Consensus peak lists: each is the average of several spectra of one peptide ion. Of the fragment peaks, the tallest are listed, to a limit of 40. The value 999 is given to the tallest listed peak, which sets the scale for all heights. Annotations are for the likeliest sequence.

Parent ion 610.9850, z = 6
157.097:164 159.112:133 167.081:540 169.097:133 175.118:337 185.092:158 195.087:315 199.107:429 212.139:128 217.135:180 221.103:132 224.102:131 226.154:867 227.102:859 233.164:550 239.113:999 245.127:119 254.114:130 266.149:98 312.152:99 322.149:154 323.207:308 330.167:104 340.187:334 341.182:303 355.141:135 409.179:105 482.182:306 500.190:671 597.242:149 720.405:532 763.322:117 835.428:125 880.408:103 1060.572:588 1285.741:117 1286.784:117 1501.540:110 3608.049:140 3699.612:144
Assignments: y1 175.118, b2-H2O 221.103, b2 239.113, PAP internal 266.149, DTL-H2O internal 312.152, b3-H2O 322.149, PPK internal 323.207, DTL internal 330.167, PEL internal 340.187, PKD internal 341.182, C[+57.0215]PP internal 355.141, b4-H2O 482.182, b4 500.190, b5 597.242, y6 720.405, y7 835.428, y9 1060.572
Possible sequences:
- THTC[+57.0215]PPC[+57.0215]PAPELLGGPSVFLFPPKPKDTLMISR, fairly high, 90%
Mods: carbamidomethylation on C4 and carbamidomethylation on C7 | Chemical formula: C166H262N42O45S3 | Calculated monoisotopic mass: 3659.8666 Da | Intensity explained: 48%

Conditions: Fragmentation was carried out by HCD.